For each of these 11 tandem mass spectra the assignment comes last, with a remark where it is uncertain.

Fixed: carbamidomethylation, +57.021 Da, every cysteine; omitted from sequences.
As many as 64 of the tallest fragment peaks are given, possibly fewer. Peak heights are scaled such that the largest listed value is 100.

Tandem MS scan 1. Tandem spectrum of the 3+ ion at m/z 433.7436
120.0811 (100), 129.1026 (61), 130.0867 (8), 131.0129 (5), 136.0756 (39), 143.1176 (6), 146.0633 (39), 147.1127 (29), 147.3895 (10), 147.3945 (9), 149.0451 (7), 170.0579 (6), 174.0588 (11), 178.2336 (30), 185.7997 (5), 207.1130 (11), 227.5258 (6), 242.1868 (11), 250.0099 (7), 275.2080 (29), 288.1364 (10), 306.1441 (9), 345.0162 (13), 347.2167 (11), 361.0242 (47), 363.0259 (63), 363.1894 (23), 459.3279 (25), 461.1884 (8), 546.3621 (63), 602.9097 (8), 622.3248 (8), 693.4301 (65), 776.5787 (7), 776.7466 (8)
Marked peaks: none made
Candidate sequences: unidentified

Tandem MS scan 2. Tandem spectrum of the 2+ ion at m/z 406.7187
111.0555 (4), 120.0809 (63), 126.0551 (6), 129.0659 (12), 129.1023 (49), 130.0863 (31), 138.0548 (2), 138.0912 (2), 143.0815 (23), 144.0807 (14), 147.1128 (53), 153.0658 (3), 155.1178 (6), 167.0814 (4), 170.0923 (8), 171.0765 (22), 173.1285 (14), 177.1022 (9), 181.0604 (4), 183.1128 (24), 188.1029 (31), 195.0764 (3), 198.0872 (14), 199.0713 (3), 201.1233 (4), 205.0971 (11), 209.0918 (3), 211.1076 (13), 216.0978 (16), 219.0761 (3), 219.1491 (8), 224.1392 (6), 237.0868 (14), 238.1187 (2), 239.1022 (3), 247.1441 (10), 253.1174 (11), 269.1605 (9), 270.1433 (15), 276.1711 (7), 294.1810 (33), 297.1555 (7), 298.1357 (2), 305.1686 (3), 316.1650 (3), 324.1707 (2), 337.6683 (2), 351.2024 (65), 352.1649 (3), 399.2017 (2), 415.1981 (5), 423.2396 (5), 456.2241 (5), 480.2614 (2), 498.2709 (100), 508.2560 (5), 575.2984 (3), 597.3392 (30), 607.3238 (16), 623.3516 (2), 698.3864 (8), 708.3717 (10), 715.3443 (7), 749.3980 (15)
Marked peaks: 147.11: y1 +K | 294.18: y2 +F | 351.20: y3 +G | 498.27: y4 +F | 597.34: y5 +V | 698.39: y6 +T | 216.10: b2 +NT | 129.10: y1-H2O | 130.09: y1-NH3 | 276.17: y2-H2O | 480.26: y4-H2O | 198.09: b2-H2O | 199.07: b2-NH3 | 297.16: b3-H2O | 188.10: a2 | 173.13: internal TV-CO | 177.10: internal FG-CO | 183.11: internal TV-H2O | 201.12: internal TV | 205.10: internal FG | 219.15: internal VF-CO | 247.14: internal VF | 352.16: internal FGF | 120.08: immonium F
Candidate sequences:
- NTVFGFK (confident, 98%)
Monoisotopic mass: 811.4228 Da
Explained intensity: 68%

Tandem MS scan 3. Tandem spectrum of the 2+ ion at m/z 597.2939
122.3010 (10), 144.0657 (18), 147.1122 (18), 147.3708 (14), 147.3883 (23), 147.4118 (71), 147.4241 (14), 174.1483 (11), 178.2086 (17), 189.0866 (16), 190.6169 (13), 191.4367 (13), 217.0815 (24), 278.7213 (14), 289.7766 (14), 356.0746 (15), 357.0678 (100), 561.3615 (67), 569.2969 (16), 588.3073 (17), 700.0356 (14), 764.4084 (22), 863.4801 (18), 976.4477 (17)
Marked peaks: none made
Candidate sequences: no reliable match

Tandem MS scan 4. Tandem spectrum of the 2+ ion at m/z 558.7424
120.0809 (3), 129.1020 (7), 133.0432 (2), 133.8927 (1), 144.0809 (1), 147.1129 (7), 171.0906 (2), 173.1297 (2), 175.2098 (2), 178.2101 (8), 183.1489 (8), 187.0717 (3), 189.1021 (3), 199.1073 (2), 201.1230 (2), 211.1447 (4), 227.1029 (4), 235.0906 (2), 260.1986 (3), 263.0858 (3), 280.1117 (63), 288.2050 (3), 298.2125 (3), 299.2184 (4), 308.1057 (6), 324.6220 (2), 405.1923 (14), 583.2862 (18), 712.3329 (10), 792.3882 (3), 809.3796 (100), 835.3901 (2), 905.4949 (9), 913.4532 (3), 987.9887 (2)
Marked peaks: 583.29: y5 | 712.33: y6 +E | 809.38: y7 +P | 405.19: y7 2+ | 308.11: b2 +CF | 133.04: a1 | 280.11: a2 | 199.11: internal PE-CO | 227.10: internal PE | 120.08: immonium F
Candidate sequences:
- CFPESFSSR (possible, 60%)
- something unlisted (possible, 40%)

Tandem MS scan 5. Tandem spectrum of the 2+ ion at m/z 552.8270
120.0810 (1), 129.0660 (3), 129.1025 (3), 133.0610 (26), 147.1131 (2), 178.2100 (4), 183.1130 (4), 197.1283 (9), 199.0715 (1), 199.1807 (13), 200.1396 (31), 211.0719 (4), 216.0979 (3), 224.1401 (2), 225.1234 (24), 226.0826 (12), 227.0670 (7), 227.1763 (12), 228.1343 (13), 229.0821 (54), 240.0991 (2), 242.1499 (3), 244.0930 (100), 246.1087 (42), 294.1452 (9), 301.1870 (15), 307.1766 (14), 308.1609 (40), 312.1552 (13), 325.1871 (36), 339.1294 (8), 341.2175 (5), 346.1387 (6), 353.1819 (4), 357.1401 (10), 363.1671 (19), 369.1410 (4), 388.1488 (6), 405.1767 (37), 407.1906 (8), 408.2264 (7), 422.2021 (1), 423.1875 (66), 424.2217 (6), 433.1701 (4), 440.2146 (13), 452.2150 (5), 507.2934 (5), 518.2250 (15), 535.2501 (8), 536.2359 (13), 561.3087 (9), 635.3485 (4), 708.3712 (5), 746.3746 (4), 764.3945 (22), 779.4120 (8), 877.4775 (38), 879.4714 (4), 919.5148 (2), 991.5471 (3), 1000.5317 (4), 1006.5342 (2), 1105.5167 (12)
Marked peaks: 147.11: y1 +K | 301.19: y3 +PG | 561.31: y5 +PY | 708.37: y6 +F | 779.41: y7 +A | 991.55: y9 +LV | 227.18: b2 +IL | 129.10: y1-H2O | 199.18: a2 | 120.08: immonium F
Candidate sequences:
- ILVAFPYPGK (probable, 85%)
- something unlisted (unlikely, 15%)
Monoisotopic mass: 1103.6379 Da
Explained intensity: 8%
Protein match: UDP-glucuronosyltransferase (LOC113499315, A0A7E5W4E9)

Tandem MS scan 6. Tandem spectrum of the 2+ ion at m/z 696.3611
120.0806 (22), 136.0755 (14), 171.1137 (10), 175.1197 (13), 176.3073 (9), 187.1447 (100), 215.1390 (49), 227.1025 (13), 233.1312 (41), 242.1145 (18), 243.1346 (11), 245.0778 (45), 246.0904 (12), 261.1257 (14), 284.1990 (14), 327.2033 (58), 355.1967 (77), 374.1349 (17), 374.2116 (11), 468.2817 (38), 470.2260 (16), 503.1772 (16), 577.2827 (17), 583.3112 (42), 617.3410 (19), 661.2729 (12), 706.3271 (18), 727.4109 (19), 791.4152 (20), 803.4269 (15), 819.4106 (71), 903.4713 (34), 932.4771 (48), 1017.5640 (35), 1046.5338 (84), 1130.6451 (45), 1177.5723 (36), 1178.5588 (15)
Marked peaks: none made
Candidate sequences: unknown

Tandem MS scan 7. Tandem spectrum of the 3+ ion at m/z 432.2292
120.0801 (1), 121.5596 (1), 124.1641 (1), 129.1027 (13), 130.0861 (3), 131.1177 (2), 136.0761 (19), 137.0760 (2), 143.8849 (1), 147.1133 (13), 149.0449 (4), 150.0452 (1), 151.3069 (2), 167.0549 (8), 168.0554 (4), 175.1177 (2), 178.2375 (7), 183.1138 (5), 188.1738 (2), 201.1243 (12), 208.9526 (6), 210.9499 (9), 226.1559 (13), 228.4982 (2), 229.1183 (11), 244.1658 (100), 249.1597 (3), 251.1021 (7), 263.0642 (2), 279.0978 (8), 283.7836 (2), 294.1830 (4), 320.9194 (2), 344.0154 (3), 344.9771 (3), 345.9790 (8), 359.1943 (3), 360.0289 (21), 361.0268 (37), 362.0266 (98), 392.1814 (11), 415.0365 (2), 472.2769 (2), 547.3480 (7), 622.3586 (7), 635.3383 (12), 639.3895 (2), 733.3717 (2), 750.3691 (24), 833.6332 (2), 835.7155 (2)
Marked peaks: none made
Candidate sequences: no peptide assigned

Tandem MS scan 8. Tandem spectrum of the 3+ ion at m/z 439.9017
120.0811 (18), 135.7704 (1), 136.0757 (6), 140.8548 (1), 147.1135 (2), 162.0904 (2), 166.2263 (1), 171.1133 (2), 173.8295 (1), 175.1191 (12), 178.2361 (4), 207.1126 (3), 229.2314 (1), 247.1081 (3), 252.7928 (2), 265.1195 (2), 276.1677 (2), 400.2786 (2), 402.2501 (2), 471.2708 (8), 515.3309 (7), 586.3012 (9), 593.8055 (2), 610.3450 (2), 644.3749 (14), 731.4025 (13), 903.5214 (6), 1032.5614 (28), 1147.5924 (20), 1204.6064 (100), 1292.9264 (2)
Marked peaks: 175.12: y1 +R | 471.27: y4 +PAQ | 903.52: y7 +YLR | 1032.56: y8 +E | 1147.59: y9 +D | 1204.61: y10 +G | 171.11: b2 +LG | 610.35: y5-NH3 | 593.81: y10-H2O 2+ | 136.08: immonium Y
Candidate sequences:
- LGDEYLRPAQR (probable, 95%)
Monoisotopic mass: 1316.6837 Da
Explained intensity: 67%
Protein match: Uncharacterized protein LOC113494469 isoform X1 (LOC113494469, A0A7E5VJV9)

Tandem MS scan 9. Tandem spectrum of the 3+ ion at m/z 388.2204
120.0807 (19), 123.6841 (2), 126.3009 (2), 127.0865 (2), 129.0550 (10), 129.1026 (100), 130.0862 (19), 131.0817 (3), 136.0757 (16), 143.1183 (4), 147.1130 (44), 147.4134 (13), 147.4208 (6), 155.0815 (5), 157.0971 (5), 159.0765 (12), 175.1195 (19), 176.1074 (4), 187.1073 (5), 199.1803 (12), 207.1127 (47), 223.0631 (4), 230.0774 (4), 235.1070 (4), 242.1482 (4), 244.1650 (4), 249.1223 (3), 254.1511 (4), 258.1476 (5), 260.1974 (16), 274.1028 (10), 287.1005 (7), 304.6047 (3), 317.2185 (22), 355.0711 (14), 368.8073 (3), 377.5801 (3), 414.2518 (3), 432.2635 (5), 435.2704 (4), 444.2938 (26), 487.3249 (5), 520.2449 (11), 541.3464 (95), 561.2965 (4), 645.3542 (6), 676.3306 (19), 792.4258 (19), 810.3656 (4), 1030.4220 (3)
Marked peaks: 147.11: y1 +K | 260.20: y2 +L | 317.22: y3 +G | 487.32: y5 +VA | 244.17: y5 2+ | 157.10: b2 +GV | 432.26: b4 +KF | 676.33: b6 +ED | 130.09: y1-NH3 | 414.25: b4-H2O | 129.10: a2 | 242.15: internal AGL | 120.08: immonium F
Candidate sequences:
- GVKFEDVAGLK (probable, 95%)
Monoisotopic mass: 1161.6394 Da
Explained intensity: 40%
Protein match: Paraplegin (LOC113504325, A0A7E5WNR7)

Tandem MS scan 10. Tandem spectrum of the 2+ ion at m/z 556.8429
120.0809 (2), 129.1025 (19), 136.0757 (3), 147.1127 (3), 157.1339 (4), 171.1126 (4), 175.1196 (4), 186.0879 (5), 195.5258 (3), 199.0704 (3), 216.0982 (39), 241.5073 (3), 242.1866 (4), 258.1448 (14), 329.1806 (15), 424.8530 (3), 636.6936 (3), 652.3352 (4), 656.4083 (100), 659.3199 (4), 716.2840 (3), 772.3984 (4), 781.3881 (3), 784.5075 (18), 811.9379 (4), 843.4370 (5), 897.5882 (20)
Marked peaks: 175.12: y1 +R | 656.41: y6 | 784.51: y7 +K | 897.59: y8 +L | 216.10: b2 +SQ | 329.18: b3 +L | 199.07: b2-NH3 | 242.19: internal LK
Candidate sequences:
- SQLKPASLIR (probable, 85%)
- something unlisted (unlikely, 15%)
Monoisotopic mass: 1111.6713 Da
Explained intensity: 68%
Protein match: Uncharacterized protein LOC113494126 isoform X1 (LOC113494126, A0A7E5VIJ3)

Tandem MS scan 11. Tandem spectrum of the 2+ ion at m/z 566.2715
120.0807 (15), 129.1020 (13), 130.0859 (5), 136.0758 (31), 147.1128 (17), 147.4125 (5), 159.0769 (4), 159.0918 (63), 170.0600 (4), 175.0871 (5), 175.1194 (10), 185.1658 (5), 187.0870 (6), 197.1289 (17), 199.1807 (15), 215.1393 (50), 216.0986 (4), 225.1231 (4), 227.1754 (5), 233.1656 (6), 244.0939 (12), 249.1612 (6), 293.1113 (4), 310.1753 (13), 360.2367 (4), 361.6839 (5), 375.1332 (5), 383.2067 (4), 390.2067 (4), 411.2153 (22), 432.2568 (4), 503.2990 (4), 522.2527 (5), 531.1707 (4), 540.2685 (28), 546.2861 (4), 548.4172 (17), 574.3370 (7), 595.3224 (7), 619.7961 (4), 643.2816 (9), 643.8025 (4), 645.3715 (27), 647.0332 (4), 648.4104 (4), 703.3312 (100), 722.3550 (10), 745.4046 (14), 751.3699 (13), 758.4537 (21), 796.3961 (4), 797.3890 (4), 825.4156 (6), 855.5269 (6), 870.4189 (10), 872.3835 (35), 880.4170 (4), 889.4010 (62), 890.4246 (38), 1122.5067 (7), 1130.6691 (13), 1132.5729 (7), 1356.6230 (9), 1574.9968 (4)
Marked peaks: 147.11: y1 +K | 310.18: y2 +Y | 540.27: y4 +ET | 703.33: y5 +Y | 889.40: y6 +W | 129.10: y1-H2O | 130.09: y1-NH3 | 522.25: y4-H2O | 872.38: y6-NH3 | 225.12: b2-H2O | 215.14: a2 | 293.11: internal YE | 136.08: immonium Y | 159.09: immonium W
Candidate sequences:
- ELWYETYK (probable, 95%)
Monoisotopic mass: 1130.5284 Da
Explained intensity: 50%
Protein match: Origin recognition complex subunit 3 (LOC113495075, A0A7E5VMS0)

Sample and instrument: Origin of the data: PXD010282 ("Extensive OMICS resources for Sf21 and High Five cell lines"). Organisms in this study: Spodoptera frugiperda and Trichoplusia ni. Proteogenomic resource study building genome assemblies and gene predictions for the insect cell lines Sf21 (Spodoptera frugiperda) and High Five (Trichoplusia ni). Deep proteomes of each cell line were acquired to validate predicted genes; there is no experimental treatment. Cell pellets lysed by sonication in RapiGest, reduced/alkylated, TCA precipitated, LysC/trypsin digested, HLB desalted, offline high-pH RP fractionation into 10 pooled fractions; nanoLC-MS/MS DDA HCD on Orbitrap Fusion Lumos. The protease here was trypsin. Charge deconvolution was applied to those fragments whose charge was readable.